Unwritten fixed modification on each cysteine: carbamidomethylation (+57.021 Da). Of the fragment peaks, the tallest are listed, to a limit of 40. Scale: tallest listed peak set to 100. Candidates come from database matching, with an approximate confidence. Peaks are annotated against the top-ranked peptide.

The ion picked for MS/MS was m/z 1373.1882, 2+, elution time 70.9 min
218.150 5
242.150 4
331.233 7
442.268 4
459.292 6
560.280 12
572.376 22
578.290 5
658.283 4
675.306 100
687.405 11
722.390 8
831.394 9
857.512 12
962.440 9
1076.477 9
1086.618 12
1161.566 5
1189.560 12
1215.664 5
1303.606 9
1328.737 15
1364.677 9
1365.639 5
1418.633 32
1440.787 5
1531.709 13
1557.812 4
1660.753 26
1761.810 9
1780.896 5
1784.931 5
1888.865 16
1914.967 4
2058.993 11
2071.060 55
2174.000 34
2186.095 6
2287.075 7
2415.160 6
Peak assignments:
  218.150 y2 +AK
  331.233 y3 +I
  459.292 y4 +Q
  572.376 y5 +L
  687.405 y6 +D
  857.512 y8 +GI
  1086.618 y10 +TQ
  1215.664 y11 +E
  1328.737 y12 +L
  722.390 y13 2+ +D
  1557.812 y14 +N
  1784.931 y16 +NI
  2186.095 y20
  560.280 b6
  1888.865 b18
  2058.993 b20 +GI
  2174.000 b21 +D
  2287.075 b22 +L
  2415.160 b23 +Q
  442.268 y4-NH3
  1364.677 prec-NH3 2+
  242.150 internal LQ
Best candidate: RASSSANGVMNINDLETQGIDLQIAK
Confidence in the match: 90%
Modifications: none
Chemical formula: C113H193N35O42S
Theoretical neutral mass: 2744.3763 Da
Precursor mass error: -5.3 ppm
Explained intensity: 41%
Protein match: Uncharacterized protein (SMACR_00711, A0A8S8ZSX0)
Protein positions: 32-57
Taxon: Sordaria macrospora

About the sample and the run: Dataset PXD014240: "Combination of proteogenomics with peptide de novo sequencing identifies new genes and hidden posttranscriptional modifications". The origin of the sample is Sordaria macrospora. Sample details: strain: R19027 (wild type); genotype: wild type; genome: PRJNA391581; material: mycelium; time: 7 days; medium: BMM liquid medium; method: trypsin digestion, pH 8. Proteolysis: trypsin.